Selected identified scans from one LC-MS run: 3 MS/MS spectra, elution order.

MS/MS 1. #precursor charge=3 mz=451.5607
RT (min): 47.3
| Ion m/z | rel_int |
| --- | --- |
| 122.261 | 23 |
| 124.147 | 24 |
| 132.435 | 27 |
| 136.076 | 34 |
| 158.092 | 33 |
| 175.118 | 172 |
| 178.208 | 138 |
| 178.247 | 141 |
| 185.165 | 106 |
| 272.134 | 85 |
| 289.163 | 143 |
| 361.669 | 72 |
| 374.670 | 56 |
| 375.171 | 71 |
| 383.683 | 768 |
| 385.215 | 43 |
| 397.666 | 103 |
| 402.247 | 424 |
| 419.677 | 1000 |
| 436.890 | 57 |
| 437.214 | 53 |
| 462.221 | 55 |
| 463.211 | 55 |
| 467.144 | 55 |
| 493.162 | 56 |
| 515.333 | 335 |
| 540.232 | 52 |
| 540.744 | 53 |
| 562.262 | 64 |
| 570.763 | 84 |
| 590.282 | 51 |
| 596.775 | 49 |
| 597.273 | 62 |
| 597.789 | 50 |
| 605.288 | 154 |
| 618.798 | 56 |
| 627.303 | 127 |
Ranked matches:
1. VINTWADIINR + a calcium ion in place of two protons (+37.947 Da) (site open) - 90%
Matched peaks: y1 175.118; y2 289.163; y3 402.247; y4 515.333; y7²⁺ 463.211; y9²⁺ 570.763; y10²⁺ 627.303; y1-NH3 158.092; y2-NH3 272.134; y3-NH3 385.215; y10-NH3²⁺ 618.798; a2 185.165

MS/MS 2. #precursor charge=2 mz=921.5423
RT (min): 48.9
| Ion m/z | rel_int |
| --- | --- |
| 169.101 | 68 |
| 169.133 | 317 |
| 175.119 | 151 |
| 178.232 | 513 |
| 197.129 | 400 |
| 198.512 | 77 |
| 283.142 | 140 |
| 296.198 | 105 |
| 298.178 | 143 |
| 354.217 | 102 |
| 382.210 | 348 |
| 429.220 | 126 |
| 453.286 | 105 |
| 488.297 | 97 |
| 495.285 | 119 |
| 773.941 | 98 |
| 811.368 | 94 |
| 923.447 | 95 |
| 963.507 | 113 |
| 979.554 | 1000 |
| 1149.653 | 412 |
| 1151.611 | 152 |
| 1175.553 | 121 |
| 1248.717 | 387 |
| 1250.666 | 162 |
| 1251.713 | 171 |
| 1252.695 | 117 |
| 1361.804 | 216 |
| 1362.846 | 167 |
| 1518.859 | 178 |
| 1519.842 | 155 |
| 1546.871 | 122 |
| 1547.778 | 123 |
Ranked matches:
1. VPANVIVGLPPGAVFVHR - 90%
Formula: C87H140N24O20
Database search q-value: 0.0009
Matched peaks: y1 175.119; y9 979.554; y11 1149.653; y12 1248.717; y13 1361.804; b2 197.129; b4 382.210; a2 169.133; int(PAN) 283.142

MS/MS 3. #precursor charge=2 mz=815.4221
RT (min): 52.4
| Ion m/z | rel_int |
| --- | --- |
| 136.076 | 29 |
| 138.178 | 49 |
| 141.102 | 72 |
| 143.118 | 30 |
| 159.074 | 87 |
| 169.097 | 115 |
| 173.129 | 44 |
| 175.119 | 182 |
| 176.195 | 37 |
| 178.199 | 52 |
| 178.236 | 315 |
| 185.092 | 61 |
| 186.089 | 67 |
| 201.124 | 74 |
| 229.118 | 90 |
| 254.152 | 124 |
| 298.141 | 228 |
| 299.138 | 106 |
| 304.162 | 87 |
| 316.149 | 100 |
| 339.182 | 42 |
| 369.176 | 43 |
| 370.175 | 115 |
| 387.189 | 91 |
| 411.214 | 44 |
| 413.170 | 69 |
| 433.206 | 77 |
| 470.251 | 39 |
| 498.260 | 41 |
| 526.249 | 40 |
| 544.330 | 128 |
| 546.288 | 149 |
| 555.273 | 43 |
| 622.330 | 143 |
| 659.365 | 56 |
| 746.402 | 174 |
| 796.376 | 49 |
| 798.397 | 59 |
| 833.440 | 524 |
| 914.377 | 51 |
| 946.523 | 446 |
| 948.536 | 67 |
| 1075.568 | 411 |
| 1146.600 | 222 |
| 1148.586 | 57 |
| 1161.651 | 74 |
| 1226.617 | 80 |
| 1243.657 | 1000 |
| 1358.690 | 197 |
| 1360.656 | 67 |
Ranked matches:
1. ASIDPAELSSIIEER - 99%
Formula: C69H116N18O27
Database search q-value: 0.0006
Protein: Uncharacterized protein (I4F81_010842, A0ACC3CDJ7)
Termini: one end was not made by the enzyme
Matched peaks: y1 175.119; y2 304.162; y3 433.206; y4 546.288; y5 659.365; y6 746.402; y7 833.440; y8 946.523; y9 1075.568; y10 1146.600; y11 1243.657; y11²⁺ 622.330; y12 1358.690; b2 159.074; b4 387.189; b6 555.273; y11-NH3 1226.617; b3-H2O 254.152; b4-H2O 369.176; int(PA-CO) 141.102; int(PA) 169.097; int(SI-CO) 173.129; int(SI) 201.124; int(ID) 229.118; int(PAE) 298.141; int(SID) 316.149; int(DPAE) 413.170

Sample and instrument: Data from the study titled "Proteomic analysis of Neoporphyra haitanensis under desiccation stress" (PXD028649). The specimen is from Pyropia haitanensis. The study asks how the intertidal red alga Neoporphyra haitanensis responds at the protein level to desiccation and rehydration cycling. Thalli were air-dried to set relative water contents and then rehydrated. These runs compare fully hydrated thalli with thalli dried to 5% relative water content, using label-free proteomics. Freeze-dried thalli lysed in SDT buffer, acetone-precipitated, trypsin-digested, desalted; peptides fractionated and analysed by nano-LC (Easy-nLC 1200, PepMap C18) MS/MS on an Orbitrap Fusion Lumos; label-free quantification. Recorded for this sample: material: thalli; treatment: hydrated (control). Peptides were produced with trypsin as the protease. Instrument: Orbitrap Fusion Lumos, HCD.